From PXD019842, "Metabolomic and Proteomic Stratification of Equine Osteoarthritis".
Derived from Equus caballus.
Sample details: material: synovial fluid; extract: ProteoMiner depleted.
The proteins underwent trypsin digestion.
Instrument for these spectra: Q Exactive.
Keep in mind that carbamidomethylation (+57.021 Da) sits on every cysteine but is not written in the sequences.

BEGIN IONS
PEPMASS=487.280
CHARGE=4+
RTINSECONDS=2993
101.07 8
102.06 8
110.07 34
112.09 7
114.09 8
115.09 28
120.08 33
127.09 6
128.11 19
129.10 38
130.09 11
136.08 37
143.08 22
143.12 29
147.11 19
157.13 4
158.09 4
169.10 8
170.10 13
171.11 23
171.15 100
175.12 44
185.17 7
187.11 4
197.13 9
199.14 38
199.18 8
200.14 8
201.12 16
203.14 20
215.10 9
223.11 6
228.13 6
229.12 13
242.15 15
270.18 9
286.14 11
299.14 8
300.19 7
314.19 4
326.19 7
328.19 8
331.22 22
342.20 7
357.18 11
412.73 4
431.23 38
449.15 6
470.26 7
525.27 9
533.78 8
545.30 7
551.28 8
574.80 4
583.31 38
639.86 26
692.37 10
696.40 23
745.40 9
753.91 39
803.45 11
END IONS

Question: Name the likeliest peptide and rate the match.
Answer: VVAAVDLIVQNHAGLDRR [almost certain, 99%]

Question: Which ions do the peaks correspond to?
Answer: 101.07: imm. Q, 110.07: imm. H, 112.09: imm. R-NH3, 115.09: internal AA-CO, 143.08: internal AA, 143.12: internal VA-CO, 158.09: y1-NH3, 171.11: internal VA, 171.15: a2, 175.12: y1, 187.11: internal VD-CO, 199.14: b2, 200.14: internal VQ-CO, 201.12: internal DL-CO, 215.10: internal VD, 228.13: internal VQ, 229.12: internal DL, 242.15: internal VAA, 270.18: b3, 286.14: internal AVD, 314.19: y2-NH3, 328.19: internal VDL, 331.22: y2, 342.20: internal DLI, 357.18: internal AAVD, 412.73: y7++, 525.27: y9-NH3++, 533.78: y9++, 574.80: y10-NH3++, 583.31: y10++, 639.86: y11++, 696.40: y12++, 745.40: y13-NH3++, 753.91: y13++, 803.45: y14++

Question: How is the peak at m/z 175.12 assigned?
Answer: That's y1 at m/z 175.12, in other words the last residue (R), charge 1+.

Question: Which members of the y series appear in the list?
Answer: y1, y2, y7, y9, y10, y11, y12, y13 and y14.